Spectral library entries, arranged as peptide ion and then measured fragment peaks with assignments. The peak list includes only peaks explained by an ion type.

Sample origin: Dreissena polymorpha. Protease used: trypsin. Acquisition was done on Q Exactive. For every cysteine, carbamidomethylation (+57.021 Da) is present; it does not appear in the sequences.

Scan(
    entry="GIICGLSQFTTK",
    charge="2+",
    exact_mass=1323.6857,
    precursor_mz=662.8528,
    mz_array=[101.072, 120.081, 129.102, 130.087, 133.043, 143.118, 147.113, 171.113, 240.134, 248.161, 258.144, 284.197, 331.144, 349.209, 496.277, 607.314, 624.335, 711.369, 863.465, 881.473, 1023.499, 1041.505, 1154.584],
    intensity_array=[17, 59, 100, 22, 27, 89, 45, 59, 7, 19, 11, 25, 37, 30, 32, 5, 14, 64, 6, 90, 6, 76, 16],
    label=["immonium Q", "immonium F", "y1-H2O", "y1-NH3", "immonium C(cam)", "a2", "y1", "b2", "int GLS-H2O", "y2", "int GLS", "b3", "int ICG", "y3", "y4", "y5-NH3", "y5", "y6", "y8-H2O", "y8", "y9-H2O", "y9", "y10"]
)
Match confidence: 99%

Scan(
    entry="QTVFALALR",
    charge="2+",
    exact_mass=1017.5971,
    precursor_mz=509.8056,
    mz_array=[72.081, 84.045, 86.097, 101.071, 120.081, 158.092, 173.129, 175.119, 201.124, 212.102, 213.086, 219.113, 219.150, 230.114, 247.144, 271.177, 288.202, 311.172, 329.180, 342.216, 359.239, 459.224, 472.323, 500.802, 543.362, 690.427, 789.496, 890.544],
    intensity_array=[61, 18, 100, 13, 97, 5, 5, 40, 21, 32, 6, 5, 4, 5, 5, 5, 4, 15, 5, 6, 24, 7, 36, 19, 55, 85, 52, 5],
    label=["immonium V", "immonium Q-NH3", "immonium L/I", "a1", "immonium F", "y1-NH3", "int TV-CO", "y1", "int TV", "b2-H2O", "b2-NH3", "int FA", "int VF-CO", "b2", "int VF", "y2-NH3", "y2", "b3-H2O", "b3", "y3-NH3", "y3", "b4-NH3", "y4", "parent-H2O++", "y5", "y6", "y7", "y8"]
)
Match confidence: 99%

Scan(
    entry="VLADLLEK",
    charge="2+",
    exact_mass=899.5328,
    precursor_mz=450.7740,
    mz_array=[72.081, 84.045, 84.081, 86.097, 102.055, 129.102, 130.087, 147.113, 185.165, 187.072, 199.181, 213.160, 215.139, 227.174, 229.118, 243.135, 258.144, 276.155, 300.155, 342.203, 389.238, 413.242, 502.323, 617.351, 688.386, 801.470],
    intensity_array=[76, 2, 12, 100, 1, 23, 6, 10, 65, 1, 2, 16, 1, 4, 3, 4, 11, 15, 30, 1, 9, 8, 15, 8, 34, 7],
    label=["immonium V", "immonium E-H2O", "immonium K-NH3", "immonium L/I", "immonium E", "y1-H2O", "y1-NH3", "y1", "a2", "int AD", "int LL-CO", "b2", "int LE-CO", "int LL", "int DL", "int LE", "y2-H2O", "y2", "int LAD", "int DLL", "y3", "int LADL", "y4", "y5", "y6", "y7"]
)
Match confidence: 99%